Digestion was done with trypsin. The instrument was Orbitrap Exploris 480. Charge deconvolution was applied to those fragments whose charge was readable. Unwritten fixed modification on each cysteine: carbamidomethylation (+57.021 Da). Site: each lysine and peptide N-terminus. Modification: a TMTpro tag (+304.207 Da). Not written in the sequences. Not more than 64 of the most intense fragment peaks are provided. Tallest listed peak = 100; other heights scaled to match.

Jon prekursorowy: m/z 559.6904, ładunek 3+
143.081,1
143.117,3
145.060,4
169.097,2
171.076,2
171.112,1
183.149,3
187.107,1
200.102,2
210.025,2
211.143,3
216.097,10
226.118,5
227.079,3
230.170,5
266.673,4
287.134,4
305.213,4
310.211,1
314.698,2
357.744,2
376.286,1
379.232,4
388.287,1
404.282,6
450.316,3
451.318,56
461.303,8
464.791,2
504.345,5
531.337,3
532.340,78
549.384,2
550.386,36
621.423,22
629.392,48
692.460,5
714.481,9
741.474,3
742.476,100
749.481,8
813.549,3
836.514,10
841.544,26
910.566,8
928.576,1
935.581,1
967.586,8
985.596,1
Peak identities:
143.081  AA internal
143.117  AV-CO internal
145.060  SG internal
169.097  AP internal
171.112  AV internal
183.149  PL-CO internal
187.107  VS internal
200.102  GAA internal
211.143  PL internal
216.097  SGA internal
226.118  GAP internal
287.134  SGAA internal
305.213  intact tag
310.211  PLV internal
376.286  a1
404.282  b1
451.318  y1
461.303  b2
504.345  a3
532.340  b3
550.386  y2
621.423  y3
629.392  b4
692.460  y4
714.481  a5
742.476  b5
749.481  y5
813.549  a6
836.514  y6
841.544  b6
910.566  b7-H2O
928.576  b7
935.581  y7
967.586  b8-H2O
985.596  b8
Sequence: VGAPLVSGAAVK, 99%
Modified residues: only the fixed ones | Precursor mass error: +0.7 ppm | Bond coverage: 11 of 11 | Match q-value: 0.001 | Observed mass: 1676.049 Da | Order not shown by the fragments: none